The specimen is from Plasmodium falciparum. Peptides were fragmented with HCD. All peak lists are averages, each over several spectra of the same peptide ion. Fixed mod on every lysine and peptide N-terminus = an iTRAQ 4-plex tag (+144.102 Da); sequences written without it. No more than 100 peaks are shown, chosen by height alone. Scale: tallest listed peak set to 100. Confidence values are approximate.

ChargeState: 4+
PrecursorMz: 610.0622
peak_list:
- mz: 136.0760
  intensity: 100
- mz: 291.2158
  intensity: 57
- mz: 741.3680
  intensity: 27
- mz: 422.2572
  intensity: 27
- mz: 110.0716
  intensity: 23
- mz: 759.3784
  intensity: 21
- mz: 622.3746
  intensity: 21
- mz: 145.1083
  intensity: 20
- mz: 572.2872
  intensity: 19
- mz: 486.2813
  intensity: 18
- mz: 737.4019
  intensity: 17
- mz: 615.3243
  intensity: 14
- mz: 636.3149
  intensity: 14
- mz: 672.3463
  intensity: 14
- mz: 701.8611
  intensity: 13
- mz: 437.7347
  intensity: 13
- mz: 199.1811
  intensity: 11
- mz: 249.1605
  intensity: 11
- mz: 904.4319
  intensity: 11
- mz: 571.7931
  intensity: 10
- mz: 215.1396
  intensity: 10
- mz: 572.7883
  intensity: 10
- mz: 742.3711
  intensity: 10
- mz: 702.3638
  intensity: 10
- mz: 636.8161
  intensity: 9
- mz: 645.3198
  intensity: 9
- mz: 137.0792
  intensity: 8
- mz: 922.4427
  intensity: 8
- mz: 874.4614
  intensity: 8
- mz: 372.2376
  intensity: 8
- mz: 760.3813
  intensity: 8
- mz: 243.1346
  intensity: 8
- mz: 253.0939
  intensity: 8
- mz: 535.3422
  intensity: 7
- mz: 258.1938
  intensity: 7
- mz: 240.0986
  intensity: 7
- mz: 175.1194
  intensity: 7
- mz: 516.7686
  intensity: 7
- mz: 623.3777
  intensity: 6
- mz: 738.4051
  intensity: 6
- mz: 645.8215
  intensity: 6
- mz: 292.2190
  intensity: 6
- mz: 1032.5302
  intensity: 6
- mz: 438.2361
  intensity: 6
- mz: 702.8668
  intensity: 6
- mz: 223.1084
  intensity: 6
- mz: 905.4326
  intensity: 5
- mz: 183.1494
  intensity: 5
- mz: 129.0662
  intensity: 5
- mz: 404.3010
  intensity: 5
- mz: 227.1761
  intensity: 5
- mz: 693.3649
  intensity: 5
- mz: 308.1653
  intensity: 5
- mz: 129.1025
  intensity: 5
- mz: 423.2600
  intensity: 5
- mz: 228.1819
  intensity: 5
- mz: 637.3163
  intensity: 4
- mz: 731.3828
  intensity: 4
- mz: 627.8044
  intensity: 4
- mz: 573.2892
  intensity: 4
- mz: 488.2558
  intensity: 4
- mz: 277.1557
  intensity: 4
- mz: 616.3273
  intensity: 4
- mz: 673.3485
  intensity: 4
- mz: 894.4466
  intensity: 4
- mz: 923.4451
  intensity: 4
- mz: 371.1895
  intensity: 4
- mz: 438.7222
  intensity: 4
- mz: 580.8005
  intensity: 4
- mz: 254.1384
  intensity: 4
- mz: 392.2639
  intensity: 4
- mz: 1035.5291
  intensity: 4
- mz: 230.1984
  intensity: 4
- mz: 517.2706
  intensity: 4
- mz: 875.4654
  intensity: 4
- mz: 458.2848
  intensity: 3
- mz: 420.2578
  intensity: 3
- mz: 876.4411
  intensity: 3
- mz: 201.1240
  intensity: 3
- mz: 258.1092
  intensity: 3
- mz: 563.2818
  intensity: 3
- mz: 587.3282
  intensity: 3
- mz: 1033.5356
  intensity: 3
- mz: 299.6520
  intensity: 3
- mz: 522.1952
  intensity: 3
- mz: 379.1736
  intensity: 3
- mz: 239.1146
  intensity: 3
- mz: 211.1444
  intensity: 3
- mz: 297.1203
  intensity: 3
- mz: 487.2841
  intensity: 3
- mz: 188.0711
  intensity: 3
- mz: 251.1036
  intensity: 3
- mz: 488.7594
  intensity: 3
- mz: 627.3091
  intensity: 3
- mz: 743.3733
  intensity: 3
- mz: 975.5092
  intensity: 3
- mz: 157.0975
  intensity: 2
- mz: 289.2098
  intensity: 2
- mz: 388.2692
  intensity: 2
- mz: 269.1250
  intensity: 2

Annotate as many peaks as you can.
291.2158 (y1), 422.2572 (y2), 535.3422 (y3), 622.3746 (y4), 737.4019 (y5), 874.4614 (y6), 437.7347 (y6++), 975.5092 (y7), 488.2558 (y7++), 1032.5302 (y8), 516.7686 (y8++), 580.8005 (y9++), 645.3198 (y10++), 701.8611 (y11++), 258.1938 (b1), 372.2376 (b2), 486.2813 (b3), 615.3243 (b4), 672.3463 (b5), 759.3784 (b6), 922.4427 (b7), 1035.5291 (b8), 571.7931 (y9-H2O++), 572.2872 (y9-NH3++), 636.3149 (y10-H2O++), 741.3680 (b6-H2O), 904.4319 (b7-H2O), 230.1984 (a1), 458.2848 (a3), 587.3282 (a4), 731.3828 (a6), 894.4466 (a7), 199.1811 (II-CO internal), 201.1240 (SL internal), 215.1396 (IE-CO internal), 223.1084 (SY-CO internal), 227.1761 (II internal), 239.1146 (TH internal), 240.0986 (EQ-H2O internal), 243.1346 (IE internal), 249.1605 (YI-CO internal), 251.1036 (SY internal), 253.0939 (HD internal), 258.1092 (EQ internal), 277.1557 (YI internal), 371.1895 (IEQ internal), 110.0716 (imm H), 136.0760 (imm Y), 145.1083 (cleaved tag), 137.0792 (imm Y isotope), 292.2190 (y1 isotope), 423.2600 (y2 isotope), 438.2361 (y6++ isotope), 487.2841 (b3 isotope), 488.7594 (y7++ isotope), 517.2706 (y8++ isotope), 572.7883 (y9-NH3++ isotope), 573.2892 (y9-NH3++ 2nd isotope), 616.3273 (b4 isotope), 623.3777 (y4 isotope), 636.8161 (y10-H2O++ isotope), 637.3163 (y10-H2O++ 2nd isotope), 645.8215 (y10++ isotope), 673.3485 (b5 isotope), 702.3638 (y11++ isotope), 702.8668 (y11++ 2nd isotope), 738.4051 (y5 isotope), 742.3711 (b6-H2O isotope), 743.3733 (b6-H2O 2nd isotope), 760.3813 (b6 isotope), 875.4654 (y6 isotope), 905.4326 (b7-H2O isotope), 923.4451 (b7 isotope), 1033.5356 (y8 isotope)

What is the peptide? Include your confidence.
  INNEGSYIIEQGTHDSLMK 99%

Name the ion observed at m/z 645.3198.
The signal at m/z 645.3198 corresponds to y10++, namely the last 10 residues (EQGTHDSLMK), charge 2+.